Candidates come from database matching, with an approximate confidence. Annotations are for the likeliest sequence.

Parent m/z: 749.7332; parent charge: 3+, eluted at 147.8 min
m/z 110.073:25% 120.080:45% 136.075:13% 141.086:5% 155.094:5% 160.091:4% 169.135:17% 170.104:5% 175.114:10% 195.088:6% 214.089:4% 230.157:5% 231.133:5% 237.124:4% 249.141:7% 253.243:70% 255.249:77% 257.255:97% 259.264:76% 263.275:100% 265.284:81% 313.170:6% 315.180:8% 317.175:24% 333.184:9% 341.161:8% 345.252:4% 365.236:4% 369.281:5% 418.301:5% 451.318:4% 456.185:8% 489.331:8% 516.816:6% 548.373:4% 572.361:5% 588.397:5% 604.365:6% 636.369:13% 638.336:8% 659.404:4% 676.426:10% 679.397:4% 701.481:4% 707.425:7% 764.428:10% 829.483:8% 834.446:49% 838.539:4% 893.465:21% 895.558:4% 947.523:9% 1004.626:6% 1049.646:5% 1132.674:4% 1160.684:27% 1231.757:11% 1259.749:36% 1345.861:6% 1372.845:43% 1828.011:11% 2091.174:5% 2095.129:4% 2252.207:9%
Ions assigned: 638.336 = y6, 834.446 = y8, 947.523 = y9, 418.301 = b1, 489.331 = b2, 636.369 = b3, 764.428 = b4, 893.465 = b5, 120.080 = immonium F
Best candidate: [+304.2071]-LAM[+15.9949]QEFM[+15.9949]ILPVGASTFR
ID confidence: 99%
Alternatives: none close
Modifications: a TMTpro tag on the N-terminus, oxidation on M3 and oxidation on M7
Calculated mass: 2246.1764 Da
Explained intensity: 15%
Backbone bonds with an ion: 8 of 16
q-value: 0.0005
Order not shown by the fragments: F6-I8, P10-V11, G12-R17

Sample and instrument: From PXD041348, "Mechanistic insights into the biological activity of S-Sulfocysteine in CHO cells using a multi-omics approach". The biological material was derived from Cricetulus griseus. Sample conditions: run type: fraction series; strain: CHO-K1 GS; material: cells; extract: tryptic peptides, high pH reversed-phase fraction; fraction: fraction 4. The sample was digested using trypsin. Instrument: timsTOF Pro.